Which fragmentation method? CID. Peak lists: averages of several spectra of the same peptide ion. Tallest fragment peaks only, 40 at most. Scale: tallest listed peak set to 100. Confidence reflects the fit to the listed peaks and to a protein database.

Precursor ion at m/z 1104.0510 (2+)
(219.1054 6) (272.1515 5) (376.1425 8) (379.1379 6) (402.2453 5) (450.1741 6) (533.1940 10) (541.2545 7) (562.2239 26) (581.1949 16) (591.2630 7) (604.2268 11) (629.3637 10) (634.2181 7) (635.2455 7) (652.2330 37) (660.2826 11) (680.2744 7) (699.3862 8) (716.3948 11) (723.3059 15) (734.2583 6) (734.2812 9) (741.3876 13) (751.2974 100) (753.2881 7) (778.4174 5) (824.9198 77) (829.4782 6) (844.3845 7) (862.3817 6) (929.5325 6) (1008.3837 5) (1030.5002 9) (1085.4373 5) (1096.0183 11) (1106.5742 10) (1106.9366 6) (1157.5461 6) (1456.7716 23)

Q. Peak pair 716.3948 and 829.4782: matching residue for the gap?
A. Here the gap is 113.0834, a match for leucine or isoleucine (L/I) with its residue mass of 113.0841.

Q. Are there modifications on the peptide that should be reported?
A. Yes; carbamidomethylation on C3 and carbamidomethylation on C9.

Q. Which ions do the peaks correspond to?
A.
m/z 272.1515: internal TGI
m/z 379.1379: b3
m/z 581.1949: b5
m/z 629.3637: y5
m/z 634.2181: b6-H2O
m/z 652.2330: b6
m/z 716.3948: y6
m/z 723.3059: a7
m/z 751.2974: b7
m/z 778.4174: y14++
m/z 829.4782: y7
m/z 1008.3837: b9
m/z 1030.5002: y19++
m/z 1456.7716: y13

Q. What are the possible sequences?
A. FAC[Carbamidomethyl]SDAVPC[Carbamidomethyl]TGIVLSNINLR (99%)